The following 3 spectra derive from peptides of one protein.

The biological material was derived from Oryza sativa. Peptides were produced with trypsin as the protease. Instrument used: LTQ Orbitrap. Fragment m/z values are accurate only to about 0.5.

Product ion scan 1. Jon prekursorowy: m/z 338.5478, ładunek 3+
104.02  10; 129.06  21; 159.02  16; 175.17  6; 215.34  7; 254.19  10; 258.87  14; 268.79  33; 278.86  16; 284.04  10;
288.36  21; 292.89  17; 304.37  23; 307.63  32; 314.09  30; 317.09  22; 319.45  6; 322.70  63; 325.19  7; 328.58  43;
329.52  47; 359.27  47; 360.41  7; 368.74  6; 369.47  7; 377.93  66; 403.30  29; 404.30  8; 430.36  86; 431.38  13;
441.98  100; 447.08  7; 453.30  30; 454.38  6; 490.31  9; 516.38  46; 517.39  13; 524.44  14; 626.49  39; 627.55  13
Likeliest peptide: MKKPVAAIR
P(correct): 99%
Also possible: none
Explained peaks:
104.02	imm. M
175.17	y1+
288.36	y2+
292.89	b5++
314.09	y6++
319.45	b6-H2O++
328.58	b6++
359.27	y3+
377.93	y7++
430.36	y4+
431.38	y4+ 13C
441.98	y8++
626.49	y6+
627.55	y6+ 13C

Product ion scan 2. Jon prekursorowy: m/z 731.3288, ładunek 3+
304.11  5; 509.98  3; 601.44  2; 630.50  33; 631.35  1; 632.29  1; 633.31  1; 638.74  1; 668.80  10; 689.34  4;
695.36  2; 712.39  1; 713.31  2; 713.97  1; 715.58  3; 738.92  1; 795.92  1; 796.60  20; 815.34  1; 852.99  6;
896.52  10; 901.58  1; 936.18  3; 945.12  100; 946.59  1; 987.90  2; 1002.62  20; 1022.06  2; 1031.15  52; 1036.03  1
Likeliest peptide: MGDPSIDVTEENRDASQEAK
P(correct): 99%
Also possible: none
Explained peaks:
304.11	b3+
509.98	y9++
601.44	b6+
630.50	y17+++
668.80	y18+++
689.34	y12++
796.60	y14++
852.99	y15++
896.52	y16++
936.18	y17-H2O++
945.12	y17++
1002.62	y18++
1022.06	y19-H2O++
1031.15	y19++

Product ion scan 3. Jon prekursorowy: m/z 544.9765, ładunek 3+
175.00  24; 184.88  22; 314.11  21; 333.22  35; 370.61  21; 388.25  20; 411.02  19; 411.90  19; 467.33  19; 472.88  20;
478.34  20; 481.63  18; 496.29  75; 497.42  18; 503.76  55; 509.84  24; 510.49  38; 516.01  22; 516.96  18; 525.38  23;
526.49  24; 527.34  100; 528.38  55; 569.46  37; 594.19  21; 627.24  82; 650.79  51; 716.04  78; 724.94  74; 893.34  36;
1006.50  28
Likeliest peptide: AILLNPLSAIMYGTR
P(correct): 99%
Also possible: none
Explained peaks:
175.00	y1+
184.88	b2+
314.11	y5++
333.22	y3+
370.61	y6++
411.90	b8++
496.29	y4+
497.42	y4+ 13C
503.76	b10++
525.38	b5+
569.46	b11++
627.24	y5+
650.79	b12++
724.94	y13++
893.34	b9+
1006.50	b10+

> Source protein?
Os02g0100300 protein (Os02g0100300, Q67IX4).

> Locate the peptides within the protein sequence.
MGDPSIDVTEENRDASQEAK (113-132), AILLNPLSAIMYGTR (154-168), MKKPVAAIR (175-183).

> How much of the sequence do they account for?
Out of 408 residues, 44; that is 11%.